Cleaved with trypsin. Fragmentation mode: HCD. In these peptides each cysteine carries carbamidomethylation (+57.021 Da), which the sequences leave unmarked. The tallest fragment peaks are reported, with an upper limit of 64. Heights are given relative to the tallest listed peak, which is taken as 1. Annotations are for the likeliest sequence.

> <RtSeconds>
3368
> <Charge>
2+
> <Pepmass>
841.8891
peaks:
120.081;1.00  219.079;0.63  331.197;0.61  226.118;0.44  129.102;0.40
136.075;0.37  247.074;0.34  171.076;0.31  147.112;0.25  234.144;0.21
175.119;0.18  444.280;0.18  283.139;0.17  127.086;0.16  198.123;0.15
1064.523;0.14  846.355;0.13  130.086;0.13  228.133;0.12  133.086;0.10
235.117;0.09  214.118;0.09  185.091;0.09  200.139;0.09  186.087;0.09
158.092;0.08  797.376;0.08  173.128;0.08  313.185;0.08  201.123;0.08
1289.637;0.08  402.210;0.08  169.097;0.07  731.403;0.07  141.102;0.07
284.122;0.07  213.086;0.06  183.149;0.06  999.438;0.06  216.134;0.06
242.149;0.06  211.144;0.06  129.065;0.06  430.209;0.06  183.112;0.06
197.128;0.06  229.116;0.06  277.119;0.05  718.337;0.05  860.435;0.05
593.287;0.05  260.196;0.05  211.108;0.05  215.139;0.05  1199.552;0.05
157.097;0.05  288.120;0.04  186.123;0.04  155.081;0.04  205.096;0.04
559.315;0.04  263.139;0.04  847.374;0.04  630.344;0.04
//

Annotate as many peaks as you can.
120.081 imm. F; 219.079 a2; 331.197 y3; 226.118 int(PQ); 129.102 y1-H2O; 247.074 b2; 147.112 y1; 234.144 y2; 444.280 y4; 283.139 int(PQG); 198.123 int(PQ-CO); 1064.523 y10; 130.086 y1-NH3; 185.091 int(PS); 186.087 int(QG); 158.092 int(QG-CO); 313.185 y3-H2O; 201.123 int(DL-CO); 1289.637 y12; 183.149 int(LP-CO); 216.134 y2-H2O; 211.144 int(LP); 430.209 int(FPQG); 229.116 int(DL); 277.119 int(FE); 860.435 y8; 157.097 int(PS-CO); 288.120 int(TAD); 205.096 int(GF); 630.344 y6

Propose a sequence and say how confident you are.
1) DMFPQGFETADLPSK, 99%

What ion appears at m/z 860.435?
The peak at m/z 860.435 comes from y8, that is, the last 8 residues (ETADLPSK), charge 1+.

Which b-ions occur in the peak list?
b2.

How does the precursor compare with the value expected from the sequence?
Computed m/z 841.8902, giving -1.3 ppm error.

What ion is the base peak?
m/z 120.081 is imm. F: the immonium ion of phenylalanine.